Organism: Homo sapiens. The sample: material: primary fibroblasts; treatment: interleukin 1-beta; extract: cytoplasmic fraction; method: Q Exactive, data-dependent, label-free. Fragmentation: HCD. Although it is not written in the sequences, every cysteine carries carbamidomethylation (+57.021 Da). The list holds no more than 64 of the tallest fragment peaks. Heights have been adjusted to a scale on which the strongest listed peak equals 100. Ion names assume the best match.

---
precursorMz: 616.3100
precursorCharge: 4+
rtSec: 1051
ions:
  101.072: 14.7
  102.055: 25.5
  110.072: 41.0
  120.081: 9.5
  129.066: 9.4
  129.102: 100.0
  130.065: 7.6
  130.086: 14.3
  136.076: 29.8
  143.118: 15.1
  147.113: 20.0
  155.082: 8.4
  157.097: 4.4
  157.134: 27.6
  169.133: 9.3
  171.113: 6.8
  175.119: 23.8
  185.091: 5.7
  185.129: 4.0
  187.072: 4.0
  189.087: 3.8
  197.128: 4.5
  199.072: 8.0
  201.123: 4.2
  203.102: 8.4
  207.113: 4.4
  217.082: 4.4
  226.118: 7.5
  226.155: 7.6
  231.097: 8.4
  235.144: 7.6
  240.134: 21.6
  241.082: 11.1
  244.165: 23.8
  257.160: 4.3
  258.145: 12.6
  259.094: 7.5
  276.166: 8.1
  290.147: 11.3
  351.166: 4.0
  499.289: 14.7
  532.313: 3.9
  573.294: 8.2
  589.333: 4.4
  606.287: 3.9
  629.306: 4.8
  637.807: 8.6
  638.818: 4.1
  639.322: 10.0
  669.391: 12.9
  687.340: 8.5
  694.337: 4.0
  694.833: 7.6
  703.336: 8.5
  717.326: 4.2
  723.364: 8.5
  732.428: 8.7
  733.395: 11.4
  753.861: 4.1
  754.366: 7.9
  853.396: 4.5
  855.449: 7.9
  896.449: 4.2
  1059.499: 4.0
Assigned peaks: 147.113 y1 +K, 532.313 y4 +EKQ, 732.428 y6 +SL, 638.818 y11(2+), 703.336 y12(2+) +E, 753.861 y13(2+) +T, 499.289 b5, 669.391 b7 +LG, 855.449 b9 +AD, 687.340 b20(3+), 129.102 y1-18, 130.086 y1-17, 257.160 y2-18, 258.145 y2-17, 694.337 y12-18(2+), 694.833 y12-17(2+), 853.396 y15-17(2+), 101.072 imm(Q), 102.055 imm(E)
Top candidate: KLEGALGADTTEDGDEKSLEKQK
Probability: 0.90
Molecular formula: C102H172N28O42 | Error: -3.0 ppm | Backbone bonds with an ion: 10 of 22 | Measured neutral mass: 2461.211 Da | Order not fixed by the main ion series: K1-A5, L6-G7, A8-D9, D13-K17, S18-L19, K21-Q22